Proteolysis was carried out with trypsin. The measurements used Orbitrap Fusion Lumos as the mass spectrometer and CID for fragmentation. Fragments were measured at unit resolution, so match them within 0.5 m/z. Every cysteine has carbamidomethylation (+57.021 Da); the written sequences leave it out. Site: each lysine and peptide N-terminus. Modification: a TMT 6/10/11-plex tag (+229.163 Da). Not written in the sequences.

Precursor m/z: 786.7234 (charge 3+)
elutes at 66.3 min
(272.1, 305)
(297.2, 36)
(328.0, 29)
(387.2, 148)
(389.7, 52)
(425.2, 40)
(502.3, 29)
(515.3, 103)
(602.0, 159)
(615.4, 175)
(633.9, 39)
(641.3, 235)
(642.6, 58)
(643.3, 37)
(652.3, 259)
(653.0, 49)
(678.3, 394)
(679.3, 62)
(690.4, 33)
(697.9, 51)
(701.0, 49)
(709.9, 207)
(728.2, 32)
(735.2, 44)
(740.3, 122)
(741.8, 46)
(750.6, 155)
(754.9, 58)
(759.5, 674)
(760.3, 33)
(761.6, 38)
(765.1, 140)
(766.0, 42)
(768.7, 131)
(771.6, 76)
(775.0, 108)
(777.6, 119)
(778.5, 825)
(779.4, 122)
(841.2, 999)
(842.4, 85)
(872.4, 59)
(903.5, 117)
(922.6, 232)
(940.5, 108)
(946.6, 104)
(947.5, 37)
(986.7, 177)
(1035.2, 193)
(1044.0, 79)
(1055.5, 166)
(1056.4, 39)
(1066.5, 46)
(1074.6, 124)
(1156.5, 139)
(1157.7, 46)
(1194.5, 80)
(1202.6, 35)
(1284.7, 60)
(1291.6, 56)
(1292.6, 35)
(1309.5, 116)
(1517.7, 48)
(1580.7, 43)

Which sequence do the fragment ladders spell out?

The neutral mass of the precursor (m/z 786.7234, 3+) is 2357.148 Da.

The y series is read from the C-terminus and starts from water plus a proton (19.018):
y2 272.1: +253.1 = a gap consistent with P + R
y3 387.2: +115.1 = D
y4 515.3: +128.1 = Q
y5 678.3: +163.0 = Y
y7 940.5: +262.2 = a gap consistent with D + F, or D + M(+15.99), or M + M, or V + Y
y8 1055.5: +115.0 = D
y9 1156.5: +101.0 = T
y10 1284.7: +128.2 = Q
y? 1580.7: +296.0 = residues not identified by this step
Difference between MH+ and the last y ion: 777.5 = residues not identified by this step

b-ion series, N-terminus onward, starting at 1.007 (a proton):
b? 502.3: +501.3 = residues not identified by this step
b? 615.4: +113.1 = L/I
b? 778.5: +163.1 = Y
b? 946.6: +168.1 = a gap consistent with A + P
b? 1074.6: +128.0 = Q
b? 1202.6: +128.0 = Q
b? 1517.7: +315.1 = a gap consistent with E + W

b 1517.7 plus y 940.5 differs from the neutral mass plus two protons by 99.0 = V
b 1517.7 plus y 678.3 differs from the neutral mass plus two protons by 163.2 = Y

Sequence with mass gaps: [501.3]LY[168.1]QQTDVYYQD[253.1]. I and L are not distinguished.

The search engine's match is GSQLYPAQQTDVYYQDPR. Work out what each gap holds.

501.3 Da is [TMT6plex]-GSQ, whose residues add up to 501.275.
168.1 Da is PA, whose residues add up to 168.090.
253.1 Da is PR, whose residues add up to 253.154.
Peptide mass: 2357.149 Da (calculated).

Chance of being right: 99%
Fragment assignments: y2 at 272.1, y3 at 387.2, y4 at 515.3, y5 at 678.3, y7 at 940.5, y8 at 1055.5, y9 at 1156.5, y10 at 1284.7, y13 at 1580.7, y14^2 at 872.4, b3 at 502.3, b4 at 615.4, b5 at 778.5, b5^2 at 389.7, b7 at 946.6, b8 at 1074.6, b9 at 1202.6, b9^2 at 602.0, b10^2 at 652.3, b11^2 at 709.9, b12 at 1517.7, b12^2 at 759.5, b14^2 at 922.6, b15^2 at 986.7, b16^2 at 1044.0, y10-18^2 at 633.9, y11-18^2 at 697.9, b11-18^2 at 701.0, b12-18^2 at 750.6, b16-18^2 at 1035.2, b13^2 or y6 at 841.2, y5 M+1 at 679.3, b5 M+1 at 779.4, b7 M+1 at 947.5, y8 M+1 at 1056.4, y9 M+1 at 1157.7